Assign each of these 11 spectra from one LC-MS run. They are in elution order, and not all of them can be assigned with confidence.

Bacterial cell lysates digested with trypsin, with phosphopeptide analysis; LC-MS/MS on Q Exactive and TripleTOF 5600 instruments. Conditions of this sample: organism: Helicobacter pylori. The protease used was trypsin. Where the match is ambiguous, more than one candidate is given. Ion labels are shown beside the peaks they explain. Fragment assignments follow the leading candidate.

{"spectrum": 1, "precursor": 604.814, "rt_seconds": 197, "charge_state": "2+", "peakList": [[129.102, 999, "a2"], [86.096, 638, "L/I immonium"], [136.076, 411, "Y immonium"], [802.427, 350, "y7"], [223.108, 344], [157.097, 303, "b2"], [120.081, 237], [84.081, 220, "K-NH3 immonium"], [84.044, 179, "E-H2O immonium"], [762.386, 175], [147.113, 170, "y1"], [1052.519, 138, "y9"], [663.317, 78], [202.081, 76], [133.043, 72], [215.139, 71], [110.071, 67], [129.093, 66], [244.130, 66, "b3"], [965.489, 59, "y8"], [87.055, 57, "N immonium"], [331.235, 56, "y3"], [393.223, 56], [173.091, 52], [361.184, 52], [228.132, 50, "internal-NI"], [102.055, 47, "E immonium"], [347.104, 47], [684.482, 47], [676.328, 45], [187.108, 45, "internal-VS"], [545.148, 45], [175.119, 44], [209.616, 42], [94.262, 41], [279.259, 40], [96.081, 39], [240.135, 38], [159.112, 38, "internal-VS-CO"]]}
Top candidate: GVSYN(deam)ENIALK - 50%; GVSYNEN(deam)IALK - 45%
The site of the modification is ambiguous.

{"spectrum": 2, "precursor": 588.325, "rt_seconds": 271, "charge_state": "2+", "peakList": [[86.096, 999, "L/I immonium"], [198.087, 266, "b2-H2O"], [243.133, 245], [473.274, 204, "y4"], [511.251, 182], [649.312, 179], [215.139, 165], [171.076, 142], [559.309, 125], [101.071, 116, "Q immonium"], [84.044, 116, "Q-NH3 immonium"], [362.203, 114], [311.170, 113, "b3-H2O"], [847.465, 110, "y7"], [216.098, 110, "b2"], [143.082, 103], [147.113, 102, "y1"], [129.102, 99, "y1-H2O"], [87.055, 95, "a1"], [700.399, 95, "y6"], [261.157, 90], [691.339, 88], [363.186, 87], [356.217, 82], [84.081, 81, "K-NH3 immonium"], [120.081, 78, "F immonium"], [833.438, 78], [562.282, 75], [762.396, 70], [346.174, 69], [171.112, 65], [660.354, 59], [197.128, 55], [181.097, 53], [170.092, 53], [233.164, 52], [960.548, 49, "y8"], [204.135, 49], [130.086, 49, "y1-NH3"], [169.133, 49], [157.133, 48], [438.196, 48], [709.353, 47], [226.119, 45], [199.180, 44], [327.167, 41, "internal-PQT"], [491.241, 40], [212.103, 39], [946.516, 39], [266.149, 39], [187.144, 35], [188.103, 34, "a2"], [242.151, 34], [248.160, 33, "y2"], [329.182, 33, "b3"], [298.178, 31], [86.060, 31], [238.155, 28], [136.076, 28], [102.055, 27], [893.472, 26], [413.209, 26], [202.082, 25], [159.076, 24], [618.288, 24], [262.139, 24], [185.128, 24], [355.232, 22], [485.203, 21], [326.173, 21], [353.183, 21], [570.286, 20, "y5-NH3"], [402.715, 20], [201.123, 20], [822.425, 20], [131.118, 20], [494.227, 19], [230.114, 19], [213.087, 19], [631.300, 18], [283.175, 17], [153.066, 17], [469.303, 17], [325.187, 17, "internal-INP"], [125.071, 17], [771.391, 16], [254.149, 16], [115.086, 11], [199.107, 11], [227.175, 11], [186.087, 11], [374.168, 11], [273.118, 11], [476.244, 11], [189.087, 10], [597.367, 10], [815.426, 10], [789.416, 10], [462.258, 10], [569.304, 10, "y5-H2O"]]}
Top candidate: (cam)-GTLFINPQTK - 70%

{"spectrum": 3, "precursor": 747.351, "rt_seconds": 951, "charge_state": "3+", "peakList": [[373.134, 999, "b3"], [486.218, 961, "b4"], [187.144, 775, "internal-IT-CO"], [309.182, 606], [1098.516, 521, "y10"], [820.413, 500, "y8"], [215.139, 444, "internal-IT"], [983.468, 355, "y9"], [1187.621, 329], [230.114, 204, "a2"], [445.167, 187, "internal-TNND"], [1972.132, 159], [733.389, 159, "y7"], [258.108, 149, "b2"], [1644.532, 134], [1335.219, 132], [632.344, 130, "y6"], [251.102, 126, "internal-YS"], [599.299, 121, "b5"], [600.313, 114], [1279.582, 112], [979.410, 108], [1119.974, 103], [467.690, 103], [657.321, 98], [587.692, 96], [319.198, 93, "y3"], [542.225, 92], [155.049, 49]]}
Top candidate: (cam)-AEDLITNNDVDYSTNQATAK - 70%

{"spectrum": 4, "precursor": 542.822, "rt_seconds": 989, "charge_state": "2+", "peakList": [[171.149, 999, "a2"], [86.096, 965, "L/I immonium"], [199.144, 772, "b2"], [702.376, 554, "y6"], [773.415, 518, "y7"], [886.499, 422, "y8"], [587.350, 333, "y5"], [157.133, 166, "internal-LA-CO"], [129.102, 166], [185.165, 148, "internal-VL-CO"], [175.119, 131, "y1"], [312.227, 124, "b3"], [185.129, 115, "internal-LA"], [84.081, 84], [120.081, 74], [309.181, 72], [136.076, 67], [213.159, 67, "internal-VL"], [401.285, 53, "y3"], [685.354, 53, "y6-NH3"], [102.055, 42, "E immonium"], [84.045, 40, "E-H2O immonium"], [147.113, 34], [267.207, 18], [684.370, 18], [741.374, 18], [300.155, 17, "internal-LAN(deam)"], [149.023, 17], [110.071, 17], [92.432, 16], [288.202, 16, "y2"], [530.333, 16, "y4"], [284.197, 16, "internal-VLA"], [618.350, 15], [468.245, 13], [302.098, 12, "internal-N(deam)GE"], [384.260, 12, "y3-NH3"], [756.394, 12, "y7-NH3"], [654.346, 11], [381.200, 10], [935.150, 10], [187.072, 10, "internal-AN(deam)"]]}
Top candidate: VVLAN(deam)GEIIR - 99%
Modifications: deamidation on N5

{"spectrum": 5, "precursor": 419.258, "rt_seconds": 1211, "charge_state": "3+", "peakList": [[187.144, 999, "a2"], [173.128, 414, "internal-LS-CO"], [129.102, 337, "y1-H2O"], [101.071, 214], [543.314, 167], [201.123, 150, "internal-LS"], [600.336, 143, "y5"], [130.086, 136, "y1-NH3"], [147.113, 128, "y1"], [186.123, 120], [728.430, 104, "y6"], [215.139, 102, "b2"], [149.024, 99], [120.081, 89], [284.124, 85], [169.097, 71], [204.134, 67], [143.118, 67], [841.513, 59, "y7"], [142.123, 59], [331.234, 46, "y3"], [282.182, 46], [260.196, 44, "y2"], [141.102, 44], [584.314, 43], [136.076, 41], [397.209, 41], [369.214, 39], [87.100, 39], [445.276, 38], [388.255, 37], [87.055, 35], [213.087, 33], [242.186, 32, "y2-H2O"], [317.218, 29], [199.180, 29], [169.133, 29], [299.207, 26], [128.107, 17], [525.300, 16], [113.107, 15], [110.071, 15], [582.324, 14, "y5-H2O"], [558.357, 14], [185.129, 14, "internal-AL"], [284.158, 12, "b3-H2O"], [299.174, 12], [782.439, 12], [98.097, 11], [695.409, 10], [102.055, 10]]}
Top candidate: TLSIIKPD(cam)ALK - 40%; TLSIIK(cam)PDALK - 30%
The site of the modification is ambiguous.

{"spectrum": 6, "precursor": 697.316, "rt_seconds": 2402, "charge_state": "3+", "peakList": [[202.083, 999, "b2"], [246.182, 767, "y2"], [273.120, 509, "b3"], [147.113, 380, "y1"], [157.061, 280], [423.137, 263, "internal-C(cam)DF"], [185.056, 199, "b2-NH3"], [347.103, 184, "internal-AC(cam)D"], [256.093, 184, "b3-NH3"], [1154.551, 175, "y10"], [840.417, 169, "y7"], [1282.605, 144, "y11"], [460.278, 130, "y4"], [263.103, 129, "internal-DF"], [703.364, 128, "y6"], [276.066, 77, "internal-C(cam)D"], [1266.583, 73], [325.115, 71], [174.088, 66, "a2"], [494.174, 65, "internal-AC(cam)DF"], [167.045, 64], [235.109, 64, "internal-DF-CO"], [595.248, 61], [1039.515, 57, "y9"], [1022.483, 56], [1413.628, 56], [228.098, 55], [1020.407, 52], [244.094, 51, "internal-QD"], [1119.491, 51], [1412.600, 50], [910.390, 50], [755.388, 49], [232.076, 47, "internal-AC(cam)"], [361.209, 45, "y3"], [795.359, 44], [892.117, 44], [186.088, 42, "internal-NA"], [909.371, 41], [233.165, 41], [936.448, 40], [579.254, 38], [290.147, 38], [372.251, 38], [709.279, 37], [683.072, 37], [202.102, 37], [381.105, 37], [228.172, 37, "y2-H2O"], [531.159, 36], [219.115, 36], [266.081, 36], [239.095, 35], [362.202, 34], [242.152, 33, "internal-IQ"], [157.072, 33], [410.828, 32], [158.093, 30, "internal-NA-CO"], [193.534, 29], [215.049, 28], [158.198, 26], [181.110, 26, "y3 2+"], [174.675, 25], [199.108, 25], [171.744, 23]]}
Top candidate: SNAC(cam)DFIQDQAHQDVDVK - 99%
Modifications: carbamidomethylation on C4
Species: Helicobacter pylori

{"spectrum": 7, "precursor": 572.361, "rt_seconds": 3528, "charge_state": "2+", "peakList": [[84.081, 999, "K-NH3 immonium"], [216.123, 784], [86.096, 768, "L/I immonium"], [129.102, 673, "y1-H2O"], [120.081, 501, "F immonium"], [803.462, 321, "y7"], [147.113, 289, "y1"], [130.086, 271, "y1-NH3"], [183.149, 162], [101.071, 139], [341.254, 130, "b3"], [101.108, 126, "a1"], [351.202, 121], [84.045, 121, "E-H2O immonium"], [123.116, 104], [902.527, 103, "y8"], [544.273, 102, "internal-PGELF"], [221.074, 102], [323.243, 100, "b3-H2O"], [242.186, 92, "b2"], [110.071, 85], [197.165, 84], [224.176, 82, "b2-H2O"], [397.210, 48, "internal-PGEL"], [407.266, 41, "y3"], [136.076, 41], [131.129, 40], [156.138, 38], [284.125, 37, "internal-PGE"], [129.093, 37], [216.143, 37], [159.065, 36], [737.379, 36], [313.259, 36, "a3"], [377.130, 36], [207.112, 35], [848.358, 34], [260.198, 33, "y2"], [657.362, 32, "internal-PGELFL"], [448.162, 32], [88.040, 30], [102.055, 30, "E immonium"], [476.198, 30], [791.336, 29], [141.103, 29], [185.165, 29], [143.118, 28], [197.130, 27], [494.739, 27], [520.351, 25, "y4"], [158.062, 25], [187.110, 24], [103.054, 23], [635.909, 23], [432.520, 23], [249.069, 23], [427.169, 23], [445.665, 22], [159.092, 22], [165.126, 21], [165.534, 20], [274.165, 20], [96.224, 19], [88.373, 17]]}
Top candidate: KLVPGELFLK - 99%
Modifications: none
Species: Helicobacter pylori

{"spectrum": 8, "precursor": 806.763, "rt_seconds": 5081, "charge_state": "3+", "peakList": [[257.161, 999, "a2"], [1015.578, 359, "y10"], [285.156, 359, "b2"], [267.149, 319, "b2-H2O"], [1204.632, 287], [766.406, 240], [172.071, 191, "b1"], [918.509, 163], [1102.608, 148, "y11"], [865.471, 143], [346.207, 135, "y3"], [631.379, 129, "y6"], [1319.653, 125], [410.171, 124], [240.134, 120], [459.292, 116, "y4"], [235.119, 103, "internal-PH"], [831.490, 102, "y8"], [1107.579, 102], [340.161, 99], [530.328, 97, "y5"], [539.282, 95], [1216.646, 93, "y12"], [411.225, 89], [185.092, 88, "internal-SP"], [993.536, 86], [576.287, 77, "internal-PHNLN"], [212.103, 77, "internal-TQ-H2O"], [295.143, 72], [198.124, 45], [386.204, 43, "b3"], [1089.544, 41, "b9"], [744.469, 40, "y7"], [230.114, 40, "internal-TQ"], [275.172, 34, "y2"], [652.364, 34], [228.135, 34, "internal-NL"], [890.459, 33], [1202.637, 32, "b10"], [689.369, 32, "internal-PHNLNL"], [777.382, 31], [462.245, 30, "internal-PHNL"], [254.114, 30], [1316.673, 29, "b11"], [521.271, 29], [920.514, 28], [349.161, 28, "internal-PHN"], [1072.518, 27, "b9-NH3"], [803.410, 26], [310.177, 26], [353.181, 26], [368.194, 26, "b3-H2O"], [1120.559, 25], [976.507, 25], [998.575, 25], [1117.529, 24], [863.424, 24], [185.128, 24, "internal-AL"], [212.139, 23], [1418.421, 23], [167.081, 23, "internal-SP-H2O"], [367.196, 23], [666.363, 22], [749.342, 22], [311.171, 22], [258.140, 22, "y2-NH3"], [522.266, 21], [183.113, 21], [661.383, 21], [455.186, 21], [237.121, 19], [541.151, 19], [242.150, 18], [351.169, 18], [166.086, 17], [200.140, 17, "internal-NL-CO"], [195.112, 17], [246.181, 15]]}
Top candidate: (cam)-NITQPHNLNLNSPSSLTALAQK - 90%
Modifications: carbamidomethylation on the N-terminus
Species: Helicobacter pylori

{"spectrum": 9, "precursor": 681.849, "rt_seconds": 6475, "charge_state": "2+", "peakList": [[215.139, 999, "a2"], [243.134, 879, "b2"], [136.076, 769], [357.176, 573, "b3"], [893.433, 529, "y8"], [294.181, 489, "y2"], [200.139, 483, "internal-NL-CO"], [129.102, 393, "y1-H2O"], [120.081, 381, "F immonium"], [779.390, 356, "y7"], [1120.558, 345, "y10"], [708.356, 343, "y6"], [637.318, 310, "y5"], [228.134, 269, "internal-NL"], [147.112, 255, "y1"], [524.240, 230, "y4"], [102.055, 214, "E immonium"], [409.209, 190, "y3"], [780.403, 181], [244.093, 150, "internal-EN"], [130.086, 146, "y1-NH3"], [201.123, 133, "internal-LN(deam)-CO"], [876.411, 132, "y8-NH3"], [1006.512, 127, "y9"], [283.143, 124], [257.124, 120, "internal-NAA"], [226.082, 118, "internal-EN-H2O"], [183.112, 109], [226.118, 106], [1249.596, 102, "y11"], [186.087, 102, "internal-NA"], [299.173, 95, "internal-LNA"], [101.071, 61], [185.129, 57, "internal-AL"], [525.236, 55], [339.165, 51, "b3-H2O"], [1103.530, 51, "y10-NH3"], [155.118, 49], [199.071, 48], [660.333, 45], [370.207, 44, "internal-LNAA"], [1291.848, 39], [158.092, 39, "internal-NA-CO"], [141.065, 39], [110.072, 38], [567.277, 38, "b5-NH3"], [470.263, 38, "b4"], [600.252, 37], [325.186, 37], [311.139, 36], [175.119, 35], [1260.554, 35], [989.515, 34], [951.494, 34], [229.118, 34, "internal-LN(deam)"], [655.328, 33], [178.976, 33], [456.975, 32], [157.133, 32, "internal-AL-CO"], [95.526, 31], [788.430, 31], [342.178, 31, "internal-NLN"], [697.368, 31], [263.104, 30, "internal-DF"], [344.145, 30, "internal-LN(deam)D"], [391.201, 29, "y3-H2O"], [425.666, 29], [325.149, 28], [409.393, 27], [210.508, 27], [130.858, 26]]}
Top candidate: IENLNAALN(deam)DFK - 99%
Modifications: deamidation on N9
Species: Helicobacter pylori

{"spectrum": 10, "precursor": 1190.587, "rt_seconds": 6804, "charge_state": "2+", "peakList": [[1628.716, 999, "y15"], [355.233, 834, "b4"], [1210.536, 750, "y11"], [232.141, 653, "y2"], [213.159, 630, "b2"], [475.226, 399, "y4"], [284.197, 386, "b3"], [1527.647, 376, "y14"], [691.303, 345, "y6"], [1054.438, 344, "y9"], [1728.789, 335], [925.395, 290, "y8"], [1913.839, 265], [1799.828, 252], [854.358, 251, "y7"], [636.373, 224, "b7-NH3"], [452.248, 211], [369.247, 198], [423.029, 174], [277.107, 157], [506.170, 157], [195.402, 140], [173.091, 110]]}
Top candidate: LVAAINAVTSETGVEAYTDQN(deam)GR - 99%
Modifications: deamidation on N21

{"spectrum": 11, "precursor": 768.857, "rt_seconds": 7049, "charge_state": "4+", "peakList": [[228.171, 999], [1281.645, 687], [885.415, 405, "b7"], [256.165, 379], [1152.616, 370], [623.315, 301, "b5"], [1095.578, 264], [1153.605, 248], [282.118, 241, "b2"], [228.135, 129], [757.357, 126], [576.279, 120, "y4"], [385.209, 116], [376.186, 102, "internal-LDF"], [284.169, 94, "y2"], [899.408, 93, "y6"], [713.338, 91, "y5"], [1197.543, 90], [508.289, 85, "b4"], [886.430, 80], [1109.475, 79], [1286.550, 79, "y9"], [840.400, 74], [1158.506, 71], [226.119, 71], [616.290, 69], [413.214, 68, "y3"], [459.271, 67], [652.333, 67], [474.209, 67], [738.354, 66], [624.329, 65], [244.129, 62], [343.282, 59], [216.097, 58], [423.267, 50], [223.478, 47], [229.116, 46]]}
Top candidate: (cam)-HSLLDFDKPVSYGAQAEEEWHYEHK - 20%; H(cam)SLLDFDKPVSYGAQAEEEWHYEHK - 20%
The site of the modification is ambiguous.